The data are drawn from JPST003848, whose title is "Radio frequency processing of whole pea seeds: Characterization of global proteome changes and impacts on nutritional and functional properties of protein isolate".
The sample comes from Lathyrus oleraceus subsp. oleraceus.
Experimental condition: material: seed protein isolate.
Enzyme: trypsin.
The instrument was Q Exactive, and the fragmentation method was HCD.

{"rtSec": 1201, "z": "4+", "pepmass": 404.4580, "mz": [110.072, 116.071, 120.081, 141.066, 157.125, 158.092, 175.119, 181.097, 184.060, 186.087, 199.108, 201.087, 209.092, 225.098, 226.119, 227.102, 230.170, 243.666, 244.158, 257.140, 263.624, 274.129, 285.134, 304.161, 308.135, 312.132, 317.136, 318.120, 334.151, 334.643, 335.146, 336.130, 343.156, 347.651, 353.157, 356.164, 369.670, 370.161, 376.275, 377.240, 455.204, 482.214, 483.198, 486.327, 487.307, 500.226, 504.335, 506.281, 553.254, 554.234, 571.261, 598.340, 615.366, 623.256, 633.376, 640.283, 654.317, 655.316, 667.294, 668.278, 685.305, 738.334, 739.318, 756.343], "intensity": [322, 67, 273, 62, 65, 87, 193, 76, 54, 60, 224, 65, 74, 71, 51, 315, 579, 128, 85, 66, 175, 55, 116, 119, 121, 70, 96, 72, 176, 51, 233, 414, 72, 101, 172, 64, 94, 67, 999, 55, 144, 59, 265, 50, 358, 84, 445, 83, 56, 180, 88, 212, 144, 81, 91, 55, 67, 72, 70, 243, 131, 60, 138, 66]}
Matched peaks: 376.275 y1 +K[TMT6plex]; 504.335 y2 +Q; 633.376 y3 +E; 353.157 b3 +QSH; 500.226 b4 +F; 571.261 b5 +A; 685.305 b6 +N; 343.156 b6++; 756.343 b7 +A; 487.307 y2-NH3; 244.158 y2-NH3++; 615.366 y3-H2O; 335.146 b3-H2O; 336.130 b3-NH3; 482.214 b4-H2O; 483.198 b4-NH3; 553.254 b5-H2O; 554.234 b5-NH3; 667.294 b6-H2O; 668.278 b6-NH3; 334.151 b6-H2O++; 334.643 b6-NH3++; 738.334 b7-H2O; 739.318 b7-NH3; 369.670 b7-H2O++; 370.161 b7-NH3++; 158.092 int AN-CO; 186.087 int AN; 199.108 int EP-CO; 201.087 int AE; 209.092 int EP-H2O; 225.098 int SH; 227.102 int EP; 257.140 int HF-CO; 285.134 int HF; 110.072 immonium H; 120.081 immonium F; 230.170 cleaved tag
Rank 1: QSHFANAEPEQK[TMT6plex]
How sure: firm
Also possible: n/a
Formula: C67[13C]4H108N19[15N]O23; Calculated mass: 1613.8001 Da; Explained intensity: 75%; Bonds covered: 8 of 11; From protein: Convicilin (cvc, Q9M3X6); Protein's organism: Pisum sativum; Measured neutral mass: 1613.803 Da; Order not fixed by the main ion series: Q1-H3, E8-P9